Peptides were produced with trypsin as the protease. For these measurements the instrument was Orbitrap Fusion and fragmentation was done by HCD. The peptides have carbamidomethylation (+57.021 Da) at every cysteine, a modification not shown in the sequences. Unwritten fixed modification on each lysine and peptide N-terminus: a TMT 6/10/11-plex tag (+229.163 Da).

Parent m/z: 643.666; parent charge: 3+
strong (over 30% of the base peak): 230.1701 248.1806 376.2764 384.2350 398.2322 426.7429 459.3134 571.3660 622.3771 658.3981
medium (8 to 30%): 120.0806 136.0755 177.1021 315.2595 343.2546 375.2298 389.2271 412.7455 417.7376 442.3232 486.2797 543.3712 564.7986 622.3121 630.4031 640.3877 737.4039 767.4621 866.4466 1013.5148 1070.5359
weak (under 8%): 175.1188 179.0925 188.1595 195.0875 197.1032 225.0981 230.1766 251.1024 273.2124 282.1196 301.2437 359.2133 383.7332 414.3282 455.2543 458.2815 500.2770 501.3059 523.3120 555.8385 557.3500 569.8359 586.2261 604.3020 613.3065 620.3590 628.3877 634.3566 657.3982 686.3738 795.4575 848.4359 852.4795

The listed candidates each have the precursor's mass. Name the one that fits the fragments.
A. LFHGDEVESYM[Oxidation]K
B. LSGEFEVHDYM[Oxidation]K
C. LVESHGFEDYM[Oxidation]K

LVESHGFEDYM[Oxidation]K, option C.

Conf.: firm
Peaks accounted for:
120.0806	imm. F
136.0755	imm. Y
195.0875	int HG
197.1032	int SH-CO
225.0981	int SH
230.1701	tag ion
282.1196	int SHG
315.2595	a1
343.2546	b1
376.2764	y1
389.2271	b5-H2O++
398.2322	b5++
414.3282	a2
417.7376	b6-H2O++
426.7429	b6++
442.3232	b2
459.3134	y2-CH4SO
500.2770	b7++
523.3120	y2
543.3712	a3
564.7986	b8++
571.3660	b3
613.3065	b9-H2O++
622.3121	b9++
622.3771	y3-CH4SO
630.4031	a4
640.3877	b4-H2O
658.3981	b4
686.3738	y3
737.4039	y4-CH4SO
767.4621	a5
795.4575	b5
852.4795	b6
866.4466	y5-CH4SO
1013.5148	y6-CH4SO
1070.5359	y7-CH4SO